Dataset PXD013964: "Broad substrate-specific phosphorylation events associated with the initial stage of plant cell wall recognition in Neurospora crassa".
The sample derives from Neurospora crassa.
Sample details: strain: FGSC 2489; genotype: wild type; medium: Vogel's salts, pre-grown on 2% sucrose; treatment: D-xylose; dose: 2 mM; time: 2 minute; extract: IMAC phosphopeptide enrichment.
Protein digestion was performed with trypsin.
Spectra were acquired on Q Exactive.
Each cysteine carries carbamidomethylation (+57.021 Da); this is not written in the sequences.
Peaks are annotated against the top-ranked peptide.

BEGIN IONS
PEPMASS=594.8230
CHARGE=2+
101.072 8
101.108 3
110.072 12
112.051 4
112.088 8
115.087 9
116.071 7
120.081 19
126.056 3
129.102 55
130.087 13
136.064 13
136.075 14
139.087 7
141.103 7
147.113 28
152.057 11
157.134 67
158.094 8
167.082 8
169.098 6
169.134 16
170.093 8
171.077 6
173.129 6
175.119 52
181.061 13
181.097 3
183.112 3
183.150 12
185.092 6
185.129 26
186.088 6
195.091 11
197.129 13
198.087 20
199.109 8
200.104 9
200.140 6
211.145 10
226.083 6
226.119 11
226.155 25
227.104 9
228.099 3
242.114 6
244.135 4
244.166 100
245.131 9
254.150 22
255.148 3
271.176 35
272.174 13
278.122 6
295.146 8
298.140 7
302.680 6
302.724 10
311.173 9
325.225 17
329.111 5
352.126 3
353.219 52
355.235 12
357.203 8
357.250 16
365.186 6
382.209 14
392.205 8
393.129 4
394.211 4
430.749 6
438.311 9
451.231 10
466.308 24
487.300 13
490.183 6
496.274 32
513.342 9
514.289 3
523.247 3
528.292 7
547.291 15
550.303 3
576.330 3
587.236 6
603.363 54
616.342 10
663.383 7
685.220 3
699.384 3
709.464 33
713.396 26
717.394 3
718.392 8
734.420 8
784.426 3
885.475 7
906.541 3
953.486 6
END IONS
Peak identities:
147.113	y1+
244.166	y2+
357.250	y3+
513.342	y5+
709.464	y7+
355.235	y7++
185.129	b2+
352.126	b3+
129.102	y1-H2O+
130.087	y1-NH3+
226.155	y2-H2O+
438.311	y4-H2O+
906.541	y9-H3PO4+
550.303	y10-H2O++
254.150	b3-H3PO4+
382.209	b4-H3PO4+
734.420	b8-H3PO4+
157.134	a2+
353.219	int PVGV
101.072	immonium Q
101.108	immonium K
Candidate: AIS(ph)QPVGVIPK - confident
PTMs: phosphorylation on S3 | Precursor error: -0.1 ppm | Backbone bonds with an ion: 7 of 10 | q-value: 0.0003 | Species: Neurospora crassa | Precursor neutral mass: 1187.631 Da | Residues the ladder does not order: A1-I2, P5-V6, G7-V8